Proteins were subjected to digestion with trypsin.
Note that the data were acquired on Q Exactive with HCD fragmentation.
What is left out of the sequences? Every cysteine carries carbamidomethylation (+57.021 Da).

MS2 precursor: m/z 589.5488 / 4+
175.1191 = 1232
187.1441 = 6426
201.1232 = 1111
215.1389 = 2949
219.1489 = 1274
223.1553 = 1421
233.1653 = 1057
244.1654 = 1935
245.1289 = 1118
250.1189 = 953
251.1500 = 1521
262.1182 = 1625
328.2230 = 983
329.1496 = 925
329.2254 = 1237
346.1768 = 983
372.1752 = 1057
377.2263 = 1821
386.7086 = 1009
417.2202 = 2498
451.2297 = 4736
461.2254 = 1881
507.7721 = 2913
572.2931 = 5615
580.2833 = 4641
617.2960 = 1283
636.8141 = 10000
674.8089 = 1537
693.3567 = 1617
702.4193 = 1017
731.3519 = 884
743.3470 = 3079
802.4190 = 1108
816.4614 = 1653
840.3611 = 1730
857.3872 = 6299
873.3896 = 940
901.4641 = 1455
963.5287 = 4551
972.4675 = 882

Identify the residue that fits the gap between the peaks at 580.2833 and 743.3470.
For a gap of 163.0637, the match is tyrosine (Y), with residue mass 163.0633.

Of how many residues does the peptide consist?
Its length is 19 residues.

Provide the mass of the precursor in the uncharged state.
Neutral mass: 2354.166 Da; formula: (m/z − 1.00728) × 4.

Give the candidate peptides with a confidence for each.
  HIVVHADELEELINYYQNR (prob. 99%)

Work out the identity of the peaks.
175.1191 y1; 223.1553 a2; 251.1500 b2; 372.1752 y5²⁺; 386.7086 b7²⁺; 417.2202 y3; 451.2297 b8²⁺; 507.7721 b9²⁺; 572.2931 b10²⁺; 580.2833 y4; 636.8141 b11²⁺; 693.3567 b12²⁺; 743.3470 y5; 840.3611 y6-NH3; 857.3872 y6